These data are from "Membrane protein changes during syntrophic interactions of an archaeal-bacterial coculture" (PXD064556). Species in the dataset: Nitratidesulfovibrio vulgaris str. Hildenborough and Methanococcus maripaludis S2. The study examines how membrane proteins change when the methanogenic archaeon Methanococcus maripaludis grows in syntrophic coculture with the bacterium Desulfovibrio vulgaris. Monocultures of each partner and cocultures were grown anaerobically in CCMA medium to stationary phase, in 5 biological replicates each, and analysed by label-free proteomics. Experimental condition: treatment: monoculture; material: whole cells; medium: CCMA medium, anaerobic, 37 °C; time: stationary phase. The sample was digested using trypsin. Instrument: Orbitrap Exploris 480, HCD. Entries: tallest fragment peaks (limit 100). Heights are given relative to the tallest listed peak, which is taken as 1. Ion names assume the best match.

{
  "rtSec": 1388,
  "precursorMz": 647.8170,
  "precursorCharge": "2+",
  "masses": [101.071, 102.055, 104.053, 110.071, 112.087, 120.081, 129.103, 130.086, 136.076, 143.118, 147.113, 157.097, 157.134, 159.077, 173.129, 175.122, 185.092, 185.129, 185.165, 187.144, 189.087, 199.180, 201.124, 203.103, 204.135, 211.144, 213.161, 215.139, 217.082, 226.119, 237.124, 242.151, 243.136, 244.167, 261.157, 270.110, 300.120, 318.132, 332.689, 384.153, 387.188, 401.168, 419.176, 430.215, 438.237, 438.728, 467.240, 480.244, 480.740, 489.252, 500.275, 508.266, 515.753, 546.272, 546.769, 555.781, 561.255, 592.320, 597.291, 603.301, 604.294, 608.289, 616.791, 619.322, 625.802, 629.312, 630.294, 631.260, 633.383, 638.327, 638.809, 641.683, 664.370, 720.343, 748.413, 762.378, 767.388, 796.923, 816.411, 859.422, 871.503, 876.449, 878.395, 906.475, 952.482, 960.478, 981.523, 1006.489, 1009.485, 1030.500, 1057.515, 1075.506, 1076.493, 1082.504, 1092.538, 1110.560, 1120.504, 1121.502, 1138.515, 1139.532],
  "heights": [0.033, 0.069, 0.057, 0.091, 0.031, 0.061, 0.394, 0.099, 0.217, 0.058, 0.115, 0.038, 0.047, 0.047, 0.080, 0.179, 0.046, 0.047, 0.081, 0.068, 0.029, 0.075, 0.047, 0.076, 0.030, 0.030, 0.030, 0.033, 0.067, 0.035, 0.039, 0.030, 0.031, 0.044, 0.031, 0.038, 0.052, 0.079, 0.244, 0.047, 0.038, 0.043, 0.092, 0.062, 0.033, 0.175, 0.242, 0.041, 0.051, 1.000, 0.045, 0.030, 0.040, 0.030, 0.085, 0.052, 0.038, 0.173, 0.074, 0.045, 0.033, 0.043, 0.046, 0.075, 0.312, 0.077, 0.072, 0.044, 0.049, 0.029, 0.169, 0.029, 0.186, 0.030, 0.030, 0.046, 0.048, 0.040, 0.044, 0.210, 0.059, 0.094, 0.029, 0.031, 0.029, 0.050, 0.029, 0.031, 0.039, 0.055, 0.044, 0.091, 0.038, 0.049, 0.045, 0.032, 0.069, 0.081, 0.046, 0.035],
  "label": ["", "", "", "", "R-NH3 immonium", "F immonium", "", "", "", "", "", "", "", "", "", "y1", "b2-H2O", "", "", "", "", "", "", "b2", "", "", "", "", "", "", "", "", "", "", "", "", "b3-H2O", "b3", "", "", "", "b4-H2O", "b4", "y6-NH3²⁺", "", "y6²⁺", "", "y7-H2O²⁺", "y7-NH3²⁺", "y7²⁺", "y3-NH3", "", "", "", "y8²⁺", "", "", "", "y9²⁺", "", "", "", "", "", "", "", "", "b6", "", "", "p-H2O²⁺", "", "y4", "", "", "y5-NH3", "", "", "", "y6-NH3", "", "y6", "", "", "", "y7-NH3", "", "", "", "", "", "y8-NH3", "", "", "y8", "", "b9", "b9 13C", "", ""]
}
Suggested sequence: TTDTPDFWRR
Probability: 99%
Alternative assignments: none close
Elemental formula: C57H83N17O18 | Mass error: +7.1 ppm | Protein: Hydroxymethylglutaryl-CoA synthase (MMP1211, Q6LXY3) | Location: 183-192 | Protein's organism: Methanococcus maripaludis | Specificity: one end was not made by the enzyme